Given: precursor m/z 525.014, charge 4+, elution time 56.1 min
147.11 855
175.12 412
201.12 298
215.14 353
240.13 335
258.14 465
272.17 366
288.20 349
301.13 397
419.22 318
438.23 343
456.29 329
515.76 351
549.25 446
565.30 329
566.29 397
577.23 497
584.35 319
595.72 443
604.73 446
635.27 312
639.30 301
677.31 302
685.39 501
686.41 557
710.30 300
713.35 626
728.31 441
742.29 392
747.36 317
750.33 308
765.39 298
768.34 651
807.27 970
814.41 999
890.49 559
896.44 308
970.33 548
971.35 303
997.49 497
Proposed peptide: KGESQTNIEITKEEDFTK
Confidence in the match: probable
Modified residues: none
Formula: C89H145N23O35
Monoisotopic mass: 2096.0273 Da
Backbone bonds with an ion: 5 of 17
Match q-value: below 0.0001
Protein match: T-complex protein 1 subunit gamma (MEDL_60324, A0A8S3USK8)
Marked peaks:
147.11 855 y1
175.12 412 ?
201.12 298 ?
215.14 353 ?
240.13 335 ?
258.14 465 ?
272.17 366 ?
288.20 349 ?
301.13 397 ?
419.22 318 ?
438.23 343 ?
456.29 329 ?
515.76 351 ?
549.25 446 ?
565.30 329 ?
566.29 397 ?
577.23 497 ?
584.35 319 ?
595.72 443 ?
604.73 446 ?
635.27 312 ?
639.30 301 y5
677.31 302 ?
685.39 501 ?
686.41 557 ?
710.30 300 ?
713.35 626 ?
728.31 441 ?
742.29 392 ?
747.36 317 ?
750.33 308 y6-H2O
765.39 298 ?
768.34 651 y6
807.27 970 ?
814.41 999 ?
890.49 559 ?
896.44 308 y7
970.33 548 ?
971.35 303 ?
997.49 497 y8

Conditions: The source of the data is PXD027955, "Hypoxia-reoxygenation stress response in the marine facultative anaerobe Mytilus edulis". Species sampled: Mytilus edulis. The sample: material: digestive gland mitochondria; extract: phosphoprotein enrichment; treatment: normoxic control. Enzyme: trypsin. Instrument: Q Exactive.